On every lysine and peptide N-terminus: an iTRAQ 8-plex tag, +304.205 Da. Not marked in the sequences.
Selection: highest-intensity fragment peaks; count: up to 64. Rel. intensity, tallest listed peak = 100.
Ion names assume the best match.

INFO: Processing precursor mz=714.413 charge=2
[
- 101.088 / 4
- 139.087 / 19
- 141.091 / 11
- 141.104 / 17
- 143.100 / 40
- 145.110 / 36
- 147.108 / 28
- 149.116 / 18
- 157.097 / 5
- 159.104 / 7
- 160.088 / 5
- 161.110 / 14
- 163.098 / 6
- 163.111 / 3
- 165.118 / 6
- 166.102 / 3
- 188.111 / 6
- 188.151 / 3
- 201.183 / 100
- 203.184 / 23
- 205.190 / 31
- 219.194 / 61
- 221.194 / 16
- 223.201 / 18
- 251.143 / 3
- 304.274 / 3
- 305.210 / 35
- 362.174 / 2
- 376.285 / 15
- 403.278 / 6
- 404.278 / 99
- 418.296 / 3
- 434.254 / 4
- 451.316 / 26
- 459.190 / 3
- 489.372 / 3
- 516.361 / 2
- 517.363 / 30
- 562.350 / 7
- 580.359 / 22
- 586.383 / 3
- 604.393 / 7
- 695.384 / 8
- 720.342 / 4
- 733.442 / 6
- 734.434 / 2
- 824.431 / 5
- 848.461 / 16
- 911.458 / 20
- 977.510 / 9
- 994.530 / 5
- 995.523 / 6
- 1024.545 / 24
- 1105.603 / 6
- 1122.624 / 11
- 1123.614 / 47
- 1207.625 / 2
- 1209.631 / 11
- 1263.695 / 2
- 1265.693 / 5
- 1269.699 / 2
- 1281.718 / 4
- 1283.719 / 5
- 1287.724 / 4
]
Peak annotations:
whole tag: 305.210
a1: 376.285
b1: 404.278
y1: 451.316
a2: 489.372
b2: 517.363
y2-H2O: 562.350
y2: 580.359
b3-H2O: 586.383
b3: 604.393
y3: 695.384
b4: 733.442
y4: 824.431
b5: 848.461
y5: 911.458
b6: 977.510
y6: 1024.545
Best hit: VISEDEK [0.99]
Mods: only the fixed ones
Theoretical neutral mass: 1426.8129 Da
Explained intensity: 35%
Cleavages seen: 6 of 6
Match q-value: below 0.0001
From protein: 60S ribosomal protein L13 (A0A3Q1HDH8)
Residues: 168-174
Observed mass: 1426.811 Da
Stretches of unproven order: none

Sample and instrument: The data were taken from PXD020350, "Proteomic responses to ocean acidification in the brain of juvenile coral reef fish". Origin (species): Acanthochromis polyacanthus. The sample: material: whole brain; time: juvenile, 5 weeks old; extract: protein, tryptic peptides, SCX fractionated; mixed channels: control and elevated CO2 (short-term, long-term, inter-generational) for sensitive and tolerant parental phenotypes. Protein digestion was performed with trypsin. Instrument: Q Exactive HF.